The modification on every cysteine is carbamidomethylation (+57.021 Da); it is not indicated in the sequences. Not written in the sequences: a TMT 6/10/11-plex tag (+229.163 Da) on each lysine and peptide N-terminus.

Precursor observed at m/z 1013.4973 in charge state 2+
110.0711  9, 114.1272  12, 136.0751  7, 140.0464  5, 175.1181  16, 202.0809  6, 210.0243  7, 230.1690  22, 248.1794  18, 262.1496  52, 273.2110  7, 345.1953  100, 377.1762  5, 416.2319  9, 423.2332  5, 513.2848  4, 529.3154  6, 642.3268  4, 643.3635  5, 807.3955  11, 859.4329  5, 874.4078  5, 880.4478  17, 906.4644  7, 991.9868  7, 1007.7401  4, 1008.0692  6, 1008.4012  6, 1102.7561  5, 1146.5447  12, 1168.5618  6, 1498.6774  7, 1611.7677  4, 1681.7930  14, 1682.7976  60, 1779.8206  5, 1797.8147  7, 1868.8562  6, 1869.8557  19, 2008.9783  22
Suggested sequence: N(deam)AINSETADQLSETFR, very high
Chemical formula: C82[13C]4H137N22[15N]O33
Error: -2.6 ppm
Explained intensity: 39%
Bond coverage: 8 of 15
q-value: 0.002
Order not fixed by the main ion series: S5-E6, T7-D9, Q10-E13, T14-F15
Assigned peaks: 175.1181 y1, 230.1690 whole tag, 345.1953 b1, 416.2319 b2, 423.2332 y3, 529.3154 b3, 643.3635 b4, 859.4329 b6, 880.4478 y7, 1146.5447 b9, 1681.7930 y15

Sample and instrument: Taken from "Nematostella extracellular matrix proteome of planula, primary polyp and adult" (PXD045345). Source species: Nematostella vectensis. Conditions of this sample: material: decellularized mesoglea (extracellular matrix). Digestion protease: trypsin. The mass spectrometer used for acquisition was Q Exactive.